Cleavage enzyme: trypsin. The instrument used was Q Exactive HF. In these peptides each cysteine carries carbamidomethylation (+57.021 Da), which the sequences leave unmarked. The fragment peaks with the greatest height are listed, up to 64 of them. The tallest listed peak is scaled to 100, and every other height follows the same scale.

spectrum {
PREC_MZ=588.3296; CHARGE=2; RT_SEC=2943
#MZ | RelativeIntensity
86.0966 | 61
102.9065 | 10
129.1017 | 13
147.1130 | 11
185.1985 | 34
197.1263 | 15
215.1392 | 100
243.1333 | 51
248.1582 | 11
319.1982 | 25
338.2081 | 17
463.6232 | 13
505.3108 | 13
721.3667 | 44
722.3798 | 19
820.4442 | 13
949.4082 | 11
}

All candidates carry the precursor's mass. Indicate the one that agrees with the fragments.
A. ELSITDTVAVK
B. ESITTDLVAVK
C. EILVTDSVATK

C
Ion types: b and y; matched: 2 for A, 1 for B and 6 for C.

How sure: firm, 99%
Peak identities:
| m/z | ion |
|---|---|
| 86.10 | imm L/I |
| 129.10 | y1-H2O |
| 147.11 | y1 |
| 215.14 | a2 |
| 243.13 | b2 |
| 248.16 | y2 |
| 319.20 | y3 |
| 338.21 | b3-H2O |
| 721.37 | y7 |
| 820.44 | y8 |